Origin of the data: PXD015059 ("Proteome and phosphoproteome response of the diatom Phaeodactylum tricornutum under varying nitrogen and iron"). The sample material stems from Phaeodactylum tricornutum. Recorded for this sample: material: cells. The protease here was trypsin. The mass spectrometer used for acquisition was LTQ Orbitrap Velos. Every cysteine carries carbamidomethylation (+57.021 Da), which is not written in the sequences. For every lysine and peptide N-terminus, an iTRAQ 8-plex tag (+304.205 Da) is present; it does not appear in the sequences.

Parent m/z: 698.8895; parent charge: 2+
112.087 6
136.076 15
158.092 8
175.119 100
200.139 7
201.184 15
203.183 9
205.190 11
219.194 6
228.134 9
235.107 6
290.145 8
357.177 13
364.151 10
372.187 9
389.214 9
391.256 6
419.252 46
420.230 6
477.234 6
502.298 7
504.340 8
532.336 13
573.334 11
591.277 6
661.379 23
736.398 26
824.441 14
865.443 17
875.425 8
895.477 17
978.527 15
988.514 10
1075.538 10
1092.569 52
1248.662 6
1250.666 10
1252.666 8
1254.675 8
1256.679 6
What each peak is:
175.119 y1
290.145 y2
389.214 y3
502.298 y4
573.334 y5
736.398 y6
865.443 y7
978.527 y8
419.252 b1
532.336 b2
661.379 b3
824.441 b4
895.477 b5
158.092 y1-NH3
372.187 y3-NH3
391.256 a1
504.340 a2
235.107 internal YA
364.151 internal EYA
477.234 internal IEYA
112.087 immonium R-NH3
136.076 immonium Y
Possible peptides:
* NIEYAIVDR	confident, 99%
Calculated mass: 1395.7665 Da
Precursor error: -1.5 ppm
Backbone bonds with an ion: 8 of 8
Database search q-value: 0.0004
Source protein: Synthase of glutamate synthase (GltD, B7FZB0)
Position in protein: 191-199
Observed mass: 1395.764 Da
Residues whose order the peaks leave open: none